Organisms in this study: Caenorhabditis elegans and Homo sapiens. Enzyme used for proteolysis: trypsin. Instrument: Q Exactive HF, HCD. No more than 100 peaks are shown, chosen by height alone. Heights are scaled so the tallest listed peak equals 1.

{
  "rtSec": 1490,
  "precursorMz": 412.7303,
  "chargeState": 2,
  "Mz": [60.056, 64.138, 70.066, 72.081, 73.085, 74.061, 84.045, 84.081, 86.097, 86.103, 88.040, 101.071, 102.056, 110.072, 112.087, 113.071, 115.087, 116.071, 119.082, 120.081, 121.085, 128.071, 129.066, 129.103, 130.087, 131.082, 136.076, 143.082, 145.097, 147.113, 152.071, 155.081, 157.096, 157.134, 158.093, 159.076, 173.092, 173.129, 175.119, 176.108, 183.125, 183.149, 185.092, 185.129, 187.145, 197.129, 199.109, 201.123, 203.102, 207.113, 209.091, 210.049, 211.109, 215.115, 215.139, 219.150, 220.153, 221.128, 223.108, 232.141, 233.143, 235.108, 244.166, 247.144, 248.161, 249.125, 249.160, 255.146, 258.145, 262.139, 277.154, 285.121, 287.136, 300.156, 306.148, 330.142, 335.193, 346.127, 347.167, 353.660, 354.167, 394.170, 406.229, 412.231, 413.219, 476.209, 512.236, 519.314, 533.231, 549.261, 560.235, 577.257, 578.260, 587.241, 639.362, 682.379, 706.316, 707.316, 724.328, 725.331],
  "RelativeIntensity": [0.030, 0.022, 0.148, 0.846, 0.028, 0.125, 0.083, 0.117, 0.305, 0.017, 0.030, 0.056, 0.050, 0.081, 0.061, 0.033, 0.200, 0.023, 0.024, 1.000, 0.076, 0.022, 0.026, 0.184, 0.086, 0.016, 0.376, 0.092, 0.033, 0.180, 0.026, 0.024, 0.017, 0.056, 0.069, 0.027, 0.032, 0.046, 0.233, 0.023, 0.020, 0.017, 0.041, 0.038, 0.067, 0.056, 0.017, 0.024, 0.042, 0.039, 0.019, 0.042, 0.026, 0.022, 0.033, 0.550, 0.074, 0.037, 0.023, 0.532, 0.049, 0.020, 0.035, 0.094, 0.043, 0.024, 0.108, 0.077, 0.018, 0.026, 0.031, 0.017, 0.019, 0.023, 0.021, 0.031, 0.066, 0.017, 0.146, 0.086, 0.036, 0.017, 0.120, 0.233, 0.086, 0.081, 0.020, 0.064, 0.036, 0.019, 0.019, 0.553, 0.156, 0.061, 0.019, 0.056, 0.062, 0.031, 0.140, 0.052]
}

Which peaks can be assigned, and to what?
y1 +K (147.113); y2 +T (248.161); y3 +S (335.193); y4 +A (406.229); y5 +I (519.314); y6 +Y (682.379); b2 +AA (143.082); b3 +Y (306.148); y1-H2O (129.103); y1-NH3 (130.087); a2 (115.087); T immonium (74.061); K-NH3 immonium (84.081); L/I immonium (86.097); Y immonium (136.076)

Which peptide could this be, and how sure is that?
AAYIASTK (secure, 99%)

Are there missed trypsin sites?
No site was missed.

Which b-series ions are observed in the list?
b2 and b3.